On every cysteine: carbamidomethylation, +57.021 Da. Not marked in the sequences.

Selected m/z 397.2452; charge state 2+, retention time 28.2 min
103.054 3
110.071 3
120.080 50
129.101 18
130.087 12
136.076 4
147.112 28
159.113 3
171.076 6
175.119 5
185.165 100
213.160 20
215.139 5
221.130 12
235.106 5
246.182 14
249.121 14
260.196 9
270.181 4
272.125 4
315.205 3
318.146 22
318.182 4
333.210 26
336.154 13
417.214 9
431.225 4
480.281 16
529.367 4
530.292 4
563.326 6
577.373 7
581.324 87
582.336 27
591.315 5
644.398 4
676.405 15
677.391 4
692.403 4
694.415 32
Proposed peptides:
1. VLTFSVK	very high
PTMs: none
Formula: C38H64N8O10
Mass error: +1.6 ppm
Intensity explained: 82%
Bonds covered: 6 of 6
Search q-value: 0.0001
Fragment annotation: {"147.11": "y1", "246.18": "y2", "333.21": "y3", "480.28": "y4", "581.32": "y5", "694.42": "y6", "213.16": "b2", "129.10": "y1-H2O", "130.09": "y1-NH3", "315.21": "y3-H2O", "563.33": "y5-H2O", "676.41": "y6-H2O", "677.39": "y6-NH3", "530.29": "b5-H2O", "185.17": "a2", "215.14": "LT internal", "221.13": "TF-CO internal", "235.11": "FS internal", "249.12": "TF internal", "318.15": "TFS-H2O internal", "336.15": "TFS internal", "120.08": "F immonium"}

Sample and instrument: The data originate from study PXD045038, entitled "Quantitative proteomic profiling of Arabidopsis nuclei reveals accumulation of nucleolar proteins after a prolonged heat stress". The sample comes from Arabidopsis thaliana. The study asks how heat stress changes the nuclear proteome of Arabidopsis seedlings. Nuclei were isolated from 15-day-old Col-0 seedlings at 22 °C, after 37 °C for 4 h or 24 h, and after 24 h recovery at 22 °C, with three biological replicates each, and analysed by label-free quantification. The sample: strain: Col-0; material: seedling nuclei; time: 15-day-old seedlings; medium: MS medium with 1% sucrose; extract: nuclear protein extract. Enzyme used for proteolysis: trypsin. Instrument used: Q Exactive Plus.